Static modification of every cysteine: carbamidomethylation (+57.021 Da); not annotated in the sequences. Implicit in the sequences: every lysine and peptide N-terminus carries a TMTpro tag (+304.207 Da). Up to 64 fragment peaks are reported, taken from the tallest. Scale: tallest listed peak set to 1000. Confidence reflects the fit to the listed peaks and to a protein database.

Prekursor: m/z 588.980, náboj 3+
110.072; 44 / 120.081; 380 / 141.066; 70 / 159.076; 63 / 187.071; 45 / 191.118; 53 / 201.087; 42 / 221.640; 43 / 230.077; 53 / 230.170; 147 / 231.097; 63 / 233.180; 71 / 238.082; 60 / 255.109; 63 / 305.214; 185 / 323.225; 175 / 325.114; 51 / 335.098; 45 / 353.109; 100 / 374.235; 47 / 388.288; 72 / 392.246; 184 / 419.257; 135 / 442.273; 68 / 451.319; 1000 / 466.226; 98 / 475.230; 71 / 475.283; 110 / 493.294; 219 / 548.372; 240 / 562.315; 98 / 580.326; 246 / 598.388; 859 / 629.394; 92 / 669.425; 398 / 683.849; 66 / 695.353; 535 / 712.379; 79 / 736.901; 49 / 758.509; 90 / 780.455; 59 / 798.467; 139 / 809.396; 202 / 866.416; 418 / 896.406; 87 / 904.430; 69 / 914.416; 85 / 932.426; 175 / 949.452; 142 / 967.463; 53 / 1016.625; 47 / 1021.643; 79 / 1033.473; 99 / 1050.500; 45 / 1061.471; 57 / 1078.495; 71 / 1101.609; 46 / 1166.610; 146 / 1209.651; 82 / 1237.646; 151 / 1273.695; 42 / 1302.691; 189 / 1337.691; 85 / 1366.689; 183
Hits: {"STSDNGTEAFK": "99%"}
Modifications: only the fixed ones
Molecular formula: C63[13C]14H123N15[15N]4O27
Calculated monoisotopic mass: 1763.9187 Da
Explained intensity: 60%
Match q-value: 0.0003
Protein match: Sorbin and SH3 domain-containing protein 2 isoform X1 (SORBS2, A0A9F5MUI1)
Position in protein: 472-482
Organism: Python bivittatus
Neutral mass: 1763.918 Da
Ion assignments:
110.072; 44 "?" / 120.081; 380 "Imm-F" / 141.066; 70 "internal GT-H2O" / 159.076; 63 "internal GT" / 187.071; 45 "?" / 191.118; 53 "?" / 201.087; 42 "internal EA" / 221.640; 43 "?" / 230.077; 53 "internal DN" / 230.170; 147 "?" / 231.097; 63 "internal TE" / 233.180; 71 "?" / 238.082; 60 "?" / 255.109; 63 "?" / 305.214; 185 "whole tag" / 323.225; 175 "?" / 325.114; 51 "?" / 335.098; 45 "?" / 353.109; 100 "?" / 374.235; 47 "?" / 388.288; 72 "?" / 392.246; 184 "b1" / 419.257; 135 "?" / 442.273; 68 "?" / 451.319; 1000 "y1" / 466.226; 98 "?" / 475.230; 71 "?" / 475.283; 110 "b2-H2O" / 493.294; 219 "b2" / 548.372; 240 "?" / 562.315; 98 "b3-H2O" / 580.326; 246 "b3" / 598.388; 859 "y2" / 629.394; 92 "?" / 669.425; 398 "y3" / 683.849; 66 "?" / 695.353; 535 "b4" / 712.379; 79 "?" / 736.901; 49 "?" / 758.509; 90 "?" / 780.455; 59 "y4-H2O" / 798.467; 139 "y4" / 809.396; 202 "b5" / 866.416; 418 "b6" / 896.406; 87 "?" / 904.430; 69 "?" / 914.416; 85 "?" / 932.426; 175 "?" / 949.452; 142 "b7-H2O" / 967.463; 53 "b7" / 1016.625; 47 "?" / 1021.643; 79 "?" / 1033.473; 99 "?" / 1050.500; 45 "?" / 1061.471; 57 "?" / 1078.495; 71 "b8-H2O" / 1101.609; 46 "?" / 1166.610; 146 "?" / 1209.651; 82 "?" / 1237.646; 151 "?" / 1273.695; 42 "?" / 1302.691; 189 "?" / 1337.691; 85 "?" / 1366.689; 183 "?"

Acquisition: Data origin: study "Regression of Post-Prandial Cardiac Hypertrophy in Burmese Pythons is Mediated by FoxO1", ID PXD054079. This sample is of Python bivittatus origin. Sample details: material: heart ventricle tissue; mixed: pooled feeding timepoints (TMT multiplex). The peptides come from proteins digested with trypsin. The mass spectrometer used for acquisition was Q Exactive HF-X. Charge deconvolution was applied to those fragments whose charge was readable.